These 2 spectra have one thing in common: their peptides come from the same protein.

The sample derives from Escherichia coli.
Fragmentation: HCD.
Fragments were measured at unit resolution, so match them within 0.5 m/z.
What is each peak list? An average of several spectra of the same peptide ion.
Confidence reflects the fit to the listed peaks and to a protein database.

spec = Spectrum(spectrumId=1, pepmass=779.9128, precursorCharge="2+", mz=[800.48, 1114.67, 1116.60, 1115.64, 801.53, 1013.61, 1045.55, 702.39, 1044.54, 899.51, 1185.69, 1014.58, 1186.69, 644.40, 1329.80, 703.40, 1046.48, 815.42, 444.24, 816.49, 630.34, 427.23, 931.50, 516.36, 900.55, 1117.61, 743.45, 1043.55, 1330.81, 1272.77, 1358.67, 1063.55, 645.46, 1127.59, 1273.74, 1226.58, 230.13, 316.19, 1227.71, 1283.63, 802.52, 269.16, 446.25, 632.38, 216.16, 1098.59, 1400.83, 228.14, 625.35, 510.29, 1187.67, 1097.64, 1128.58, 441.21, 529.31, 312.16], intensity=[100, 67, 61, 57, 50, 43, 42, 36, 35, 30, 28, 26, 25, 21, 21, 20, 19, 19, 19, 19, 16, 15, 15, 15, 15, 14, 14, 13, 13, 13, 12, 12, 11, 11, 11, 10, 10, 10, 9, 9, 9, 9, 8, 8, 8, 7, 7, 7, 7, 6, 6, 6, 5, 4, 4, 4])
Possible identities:
#1 SAAGSATNVGVQILDR (99%)
Peak labels: y4 516.36 | y5 +Q 644.40 | y6 +V 743.45 | y7 +G 800.48 | y8 +V 899.51 | y9 +N 1013.61 | y10 +T 1114.67 | y11 +A 1185.69 | y12 +S 1272.77 | y13 +G 1329.80 | y14 +A 1400.83 | b3 +SAA 230.13 | b12 1043.55 | y8-18^2+ 441.21 | y10-17 1097.64 | b4-18 269.16 | b6-18 427.23 | b7-17 529.31 | a8 632.38 | y5 isotope 645.46 | y7 isotope 801.53 | y8 isotope 900.55 | y9 isotope 1014.58 | y10 isotope 1115.64 | y11 isotope 1186.69 | y12 isotope 1273.74 | y13 isotope 1330.81

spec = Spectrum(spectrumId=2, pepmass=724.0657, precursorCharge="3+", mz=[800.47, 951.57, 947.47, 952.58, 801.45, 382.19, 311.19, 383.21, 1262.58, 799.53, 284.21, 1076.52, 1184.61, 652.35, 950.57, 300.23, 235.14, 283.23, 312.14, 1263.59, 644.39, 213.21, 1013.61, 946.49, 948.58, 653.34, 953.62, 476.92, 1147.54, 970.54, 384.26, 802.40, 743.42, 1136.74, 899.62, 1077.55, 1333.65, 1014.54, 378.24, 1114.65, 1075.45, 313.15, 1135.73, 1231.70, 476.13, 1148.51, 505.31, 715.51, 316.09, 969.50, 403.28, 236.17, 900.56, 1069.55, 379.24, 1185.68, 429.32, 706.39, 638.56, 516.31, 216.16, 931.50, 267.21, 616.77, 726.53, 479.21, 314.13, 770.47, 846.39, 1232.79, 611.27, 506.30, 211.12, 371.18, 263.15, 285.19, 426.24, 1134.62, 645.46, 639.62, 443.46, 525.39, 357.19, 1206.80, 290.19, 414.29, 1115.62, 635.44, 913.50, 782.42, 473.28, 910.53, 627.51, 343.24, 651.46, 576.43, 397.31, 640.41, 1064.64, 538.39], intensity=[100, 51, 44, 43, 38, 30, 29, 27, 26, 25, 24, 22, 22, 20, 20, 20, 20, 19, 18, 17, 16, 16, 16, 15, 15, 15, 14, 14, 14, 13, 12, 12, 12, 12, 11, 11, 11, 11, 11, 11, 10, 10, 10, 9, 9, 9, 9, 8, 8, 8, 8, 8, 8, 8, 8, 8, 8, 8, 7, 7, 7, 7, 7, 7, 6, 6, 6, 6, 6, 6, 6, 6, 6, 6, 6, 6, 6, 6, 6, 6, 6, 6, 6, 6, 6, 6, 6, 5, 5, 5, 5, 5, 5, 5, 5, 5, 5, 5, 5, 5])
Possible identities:
#1 VLALQSSAAGSATNVGVQILDR (99%)
Peak labels: y2 +DR 290.19 | y3 +L 403.28 | y4 +I 516.31 | y5 +Q 644.39 | y6 +V 743.42 | y7 +G 800.47 | y8 +V 899.62 | y9 +N 1013.61 | y10 +T 1114.65 | b2 +VL 213.21 | b3 +A 284.21 | b4 +L 397.31 | b5 +Q 525.39 | b8 +SSA 770.47 | y7-18 782.42 | y20-18^2+ 970.54 | y5 isotope 645.46 | y7 isotope 801.45 | y8 isotope 900.56 | y9 isotope 1014.54 | y10 isotope 1115.62

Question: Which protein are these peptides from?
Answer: Type-1 fimbrial protein, A chain (fimA, P04128).

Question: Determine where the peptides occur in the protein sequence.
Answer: VLALQSSAAGSATNVGVQILDR (108-129), SAAGSATNVGVQILDR (114-129).

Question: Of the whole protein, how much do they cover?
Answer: 22 of its 182 residues (12%).